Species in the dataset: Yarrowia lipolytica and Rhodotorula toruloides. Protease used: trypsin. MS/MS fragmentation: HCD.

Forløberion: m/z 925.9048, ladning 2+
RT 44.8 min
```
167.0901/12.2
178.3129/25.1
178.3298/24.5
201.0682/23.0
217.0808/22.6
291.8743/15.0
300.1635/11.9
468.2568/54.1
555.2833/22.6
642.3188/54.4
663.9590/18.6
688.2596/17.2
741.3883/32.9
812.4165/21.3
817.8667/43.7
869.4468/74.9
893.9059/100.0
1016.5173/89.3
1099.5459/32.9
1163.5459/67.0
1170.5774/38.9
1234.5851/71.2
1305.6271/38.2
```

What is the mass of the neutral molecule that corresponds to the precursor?
The m/z less the proton mass (1.00728), all multiplied by 2, is 1849.795 Da.

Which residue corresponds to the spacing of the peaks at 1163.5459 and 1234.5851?
The residue matching the gap of 71.0392 is alanine (A), residue mass 71.0371.

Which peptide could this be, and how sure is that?
SEC[Nethylmaleimide]TAAM[Oxidation]FGAVSSPSHK (0.99)

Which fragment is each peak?
893.9059 -> p-CH4SO++, 1016.5173 -> y10, 869.4468 -> y9, 1234.5851 -> y12, 1163.5459 -> y11, 642.3188 -> y6, 468.2568 -> y4, 817.8667 -> y15++, 1305.6271 -> y13, 741.3883 -> y7, 1099.5459 -> y11-CH4SO, 217.0808 -> b2, 555.2833 -> y5, 812.4165 -> y8, 688.2596 -> b6

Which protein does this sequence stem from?
Homoisocitrate dehydrogenase (Rt10032_c02g1223, A0A511KBA0, Rhodotorula toruloides), residues 78 to 94 (other genes whose proteins hold it: 2).

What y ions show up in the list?
y4, y5, y6, y7, y8, y9, y10, y11, y12, y13 and y15.